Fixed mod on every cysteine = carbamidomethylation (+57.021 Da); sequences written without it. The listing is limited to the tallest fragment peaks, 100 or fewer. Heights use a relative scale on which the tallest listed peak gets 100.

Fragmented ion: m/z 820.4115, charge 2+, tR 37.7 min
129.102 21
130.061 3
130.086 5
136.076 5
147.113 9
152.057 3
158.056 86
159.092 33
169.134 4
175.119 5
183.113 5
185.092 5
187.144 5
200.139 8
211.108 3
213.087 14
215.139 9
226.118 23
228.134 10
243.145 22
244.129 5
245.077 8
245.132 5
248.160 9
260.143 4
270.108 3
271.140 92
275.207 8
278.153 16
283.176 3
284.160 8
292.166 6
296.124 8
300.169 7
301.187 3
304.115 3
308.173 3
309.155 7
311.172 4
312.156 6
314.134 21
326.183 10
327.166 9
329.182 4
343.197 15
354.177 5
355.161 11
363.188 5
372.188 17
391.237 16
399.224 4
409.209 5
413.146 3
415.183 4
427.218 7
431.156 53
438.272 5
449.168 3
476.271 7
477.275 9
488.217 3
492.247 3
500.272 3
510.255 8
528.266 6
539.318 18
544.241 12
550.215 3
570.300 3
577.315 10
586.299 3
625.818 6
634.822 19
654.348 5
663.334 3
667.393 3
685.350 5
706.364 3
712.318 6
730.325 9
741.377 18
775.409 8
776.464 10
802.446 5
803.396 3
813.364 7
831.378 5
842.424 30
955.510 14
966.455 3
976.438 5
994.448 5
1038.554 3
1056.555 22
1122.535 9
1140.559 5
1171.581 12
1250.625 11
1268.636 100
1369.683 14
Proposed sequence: (carb)-NLTPDTLTSDTYKK (prob. 0.99)
Theoretical neutral mass: 1638.8101 Da
Explained intensity: 59%
Taxon: Homo sapiens
Neutral mass: 1638.808 Da
Explained peaks:
129.102  y1-H2O
130.061  a1
130.086  y1-NH3
136.076  imm Y
147.113  y1
158.056  b1
185.092  internal-PD-CO
187.144  internal-LT-CO
213.087  internal-PD
215.139  internal-LT
243.145  a2
271.140  b2
275.207  y2
292.166  internal-YK
296.124  internal-TPD-H2O
304.115  internal-TSD
314.134  internal-TPD
354.177  b3-H2O
355.161  b3-NH3
372.188  b3
415.183  internal-TPDT
427.218  internal-LTPD
438.272  y3
528.266  internal-PDTLT
539.318  y4
586.299  y10^2
625.818  y11-H2O^2
634.822  y11^2
654.348  y5
685.350  y12^2
741.377  y6
842.424  y7
955.510  y8
1038.554  y9-H2O
1056.555  y9
1171.581  y10
1250.625  y11-H2O
1268.636  y11
1369.683  y12

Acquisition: This one is from Homo sapiens. Sample details: clinical group: histologically normal; time: adult; material: monocytes; extract: basic reversed-phase peptide fractionation; method: basic reversed-phase fractionation, LTQ Orbitrap Elite; fraction: 18. The spectra were recorded with HCD fragmentation.